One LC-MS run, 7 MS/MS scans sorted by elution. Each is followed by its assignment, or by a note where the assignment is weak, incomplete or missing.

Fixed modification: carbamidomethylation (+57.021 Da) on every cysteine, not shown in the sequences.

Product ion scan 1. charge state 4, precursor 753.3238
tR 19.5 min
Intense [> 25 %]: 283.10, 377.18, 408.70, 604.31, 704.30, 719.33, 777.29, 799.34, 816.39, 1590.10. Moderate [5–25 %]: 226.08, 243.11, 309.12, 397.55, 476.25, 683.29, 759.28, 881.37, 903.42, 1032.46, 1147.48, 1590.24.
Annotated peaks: b2-NH3 = 226.08 | b2 = 243.11 | b3-NH3 = 283.10 | y3 = 377.18 | y8^2 = 408.70 | y4 = 476.25 | y6 = 604.31 | y7 = 719.33 | b15^2 = 799.34 | y8 = 816.39 | y9 = 903.42 | y10 = 1032.46 | y11 = 1147.48
Peptide: QNGAGEDNQQENKPSHEDESPDGAVSDR (very likely, 90%)
Calculated monoisotopic mass: 3009.2569 Da; Bond coverage: 10 of 27

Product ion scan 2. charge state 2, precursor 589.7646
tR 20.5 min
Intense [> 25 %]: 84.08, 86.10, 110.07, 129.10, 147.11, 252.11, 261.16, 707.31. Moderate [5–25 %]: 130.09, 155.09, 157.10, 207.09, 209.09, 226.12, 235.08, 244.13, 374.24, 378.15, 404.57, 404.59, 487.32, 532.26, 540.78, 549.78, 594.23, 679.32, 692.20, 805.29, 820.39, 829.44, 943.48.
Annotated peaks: imm(K-NH3) = 84.08 | imm(L/I) = 86.10 | imm(H) = 110.07 | y1-H2O = 129.10 | y1-NH3 = 130.09 | y1 = 147.11 | b2-NH3 = 235.08 | y2-NH3 = 244.13 | b2 = 252.11 | y2 = 261.16 | y3 = 374.24 | b4-H3PO4 = 378.15 | y4 = 487.32 | p-H3PO4^2 = 540.78 | b6-H3PO4 = 594.23 | b6 = 692.20 | b7-H3PO4 = 707.31 | b7 = 805.29 | b8-H3PO4 = 820.39 | y8-H3PO4 = 829.44 | y9-H3PO4 = 943.48
Peptide: HNGS(ph)SEILNK (likely, 75%) or HNGSS(ph)EILNK (long shot, 25%)

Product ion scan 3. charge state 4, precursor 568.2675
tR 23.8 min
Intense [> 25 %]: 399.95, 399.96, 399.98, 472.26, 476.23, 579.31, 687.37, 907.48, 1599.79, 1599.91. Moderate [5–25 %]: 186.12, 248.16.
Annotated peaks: y2 = 248.16 | y9^2 = 472.26 | y11^2 = 579.31 | y6 = 687.37
Peptide: ES(ph)KEEETSIDVAGKPNEVTK (long shot, 25%) or ESKEEETS(ph)IDVAGKPNEVTK (long shot, 20%) or ESKEEET(ph)SIDVAGKPNEVTK (long shot, 15%)

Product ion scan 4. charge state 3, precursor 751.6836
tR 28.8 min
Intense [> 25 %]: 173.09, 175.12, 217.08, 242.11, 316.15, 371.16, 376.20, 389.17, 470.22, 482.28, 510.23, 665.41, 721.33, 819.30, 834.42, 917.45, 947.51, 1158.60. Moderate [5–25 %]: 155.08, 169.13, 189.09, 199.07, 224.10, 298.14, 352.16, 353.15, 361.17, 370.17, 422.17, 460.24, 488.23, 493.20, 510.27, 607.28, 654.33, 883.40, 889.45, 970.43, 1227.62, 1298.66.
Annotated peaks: b2-H2O = 155.08 | b2 = 173.09 | y1 = 175.12 | internal TS = 189.09 | internal SE-H2O = 199.07 | internal SE = 217.08 | b3-H2O = 242.11 | internal SEV-H2O = 298.14 | internal SEV = 316.15 | a4 = 361.17 | internal PGSQ = 370.17 | b4-H2O = 371.16 | y7^2 = 376.20 | b4 = 389.17 | a5 = 460.24 | b5-H2O = 470.22 | y4 = 482.28 | b5 = 488.23 | y6 = 654.33 | y17-H3PO4^2 = 834.42 | y17^2 = 883.40 | y9 = 947.51 | y11 = 1158.60 | y12-H3PO4 = 1227.62 | y13-H3PO4 = 1298.66
Peptide: ATSEVPGSQAS(ph)PNPVPGDGLHR (near certain, 98%)
Calculated monoisotopic mass: 2252.0223 Da; Bond coverage: 9 of 21

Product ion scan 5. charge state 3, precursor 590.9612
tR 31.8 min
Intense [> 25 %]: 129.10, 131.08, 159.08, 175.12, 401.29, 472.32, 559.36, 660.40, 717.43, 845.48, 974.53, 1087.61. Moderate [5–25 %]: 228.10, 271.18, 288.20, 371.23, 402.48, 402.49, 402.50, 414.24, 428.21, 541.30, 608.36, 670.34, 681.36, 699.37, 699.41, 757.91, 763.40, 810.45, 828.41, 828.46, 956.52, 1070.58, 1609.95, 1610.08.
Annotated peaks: a2 = 131.08 | b2 = 159.08 | y1 = 175.12 | b3-H3PO4 = 228.10 | y2-NH3 = 271.18 | y2 = 288.20 | internal EKL = 371.23 | y3 = 401.29 | y8-H2O^2 = 414.24 | internal LEQG = 428.21 | y4 = 472.32 | y5 = 559.36 | y11^2 = 608.36 | y6 = 660.40 | b7-H3PO4 = 699.37 | y7-H2O = 699.41 | y7 = 717.43 | y14-H3PO4^2 = 757.91 | b8-H3PO4 = 828.41 | y8-NH3 = 828.46 | y8 = 845.48 | y9-H2O = 956.52 | y9 = 974.53 | y10-NH3 = 1070.58 | y10 = 1087.61
Peptide: SAS(ph)TEKLEQGTSALIR (likely, 70%) or SAST(ph)EKLEQGTSALIR (long shot, 30%)

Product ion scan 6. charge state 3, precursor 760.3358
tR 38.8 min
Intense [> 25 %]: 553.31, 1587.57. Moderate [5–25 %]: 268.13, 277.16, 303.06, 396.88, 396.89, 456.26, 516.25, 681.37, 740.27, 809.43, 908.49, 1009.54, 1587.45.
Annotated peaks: y5^2 = 277.16 | y4 = 456.26 | y5 = 553.31 | y6 = 681.37 | b7-H3PO4 = 740.27 | y7 = 809.43 | y8 = 908.49 | y9 = 1009.54
Peptide: DDS(ph)PDEVPSTFTVQQPPPSR (likely, 80%)

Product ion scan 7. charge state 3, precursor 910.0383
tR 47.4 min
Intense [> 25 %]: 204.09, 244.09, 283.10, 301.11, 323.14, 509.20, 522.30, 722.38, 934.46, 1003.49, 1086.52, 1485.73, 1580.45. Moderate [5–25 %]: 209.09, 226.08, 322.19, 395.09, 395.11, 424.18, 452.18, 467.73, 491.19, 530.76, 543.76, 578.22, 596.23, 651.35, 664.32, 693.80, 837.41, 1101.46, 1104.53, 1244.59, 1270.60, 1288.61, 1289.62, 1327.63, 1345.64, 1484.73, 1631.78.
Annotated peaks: b2 = 209.09 | internal NE-H2O = 226.08 | internal NE = 244.09 | internal NEG-H2O = 283.10 | internal NEG = 301.11 | y2 = 322.19 | b3 = 323.14 | a4 = 424.18 | b4 = 452.18 | y8^2 = 467.73 | b5-H2O = 491.19 | b5 = 509.20 | y4 = 522.30 | b6-H2O = 578.22 | b6 = 596.23 | y5 = 651.35 | y12^2 = 693.80 | y6 = 722.38 | y7 = 837.41 | y8 = 934.46 | y9-H3PO4 = 1003.49 | y9 = 1101.46 | y10-H3PO4 = 1104.53 | y12-H3PO4 = 1288.61 | y12-H3PO4 M+1 = 1289.62 | y13-H3PO4 = 1345.64
Peptide: (pyro)-QPNEGSSSQEEEGPSTS(ph)PDAESLFR (near certain, 99%)
Calculated monoisotopic mass: 2727.0821 Da; Bond coverage: 13 of 24

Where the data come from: Material from Homo sapiens was analysed. The study examines how the DNA double strand break inducer etoposide changes phosphorylation of the NF-kB subunit RelA and its binding partners over time in U2OS cells. HA-RelA was immunoprecipitated from cells treated with etoposide for 30, 60 or 120 min or with DMSO vehicle, with three biological replicates each. Phosphopeptides were then quantified label-free. Recorded for this sample: strain: U2OS; material: cells; genotype: stable HA-RelA expression; treatment: vehicle (DMSO); dose: 0.1% DMSO; time: 120 min; medium: DMEM with 10% FBS; extract: anti-HA RelA immunoprecipitation, TiO2 phosphopeptide enrichment. Digestion of the proteins employed trypsin. How were the spectra acquired? On Q Exactive HF, using HCD.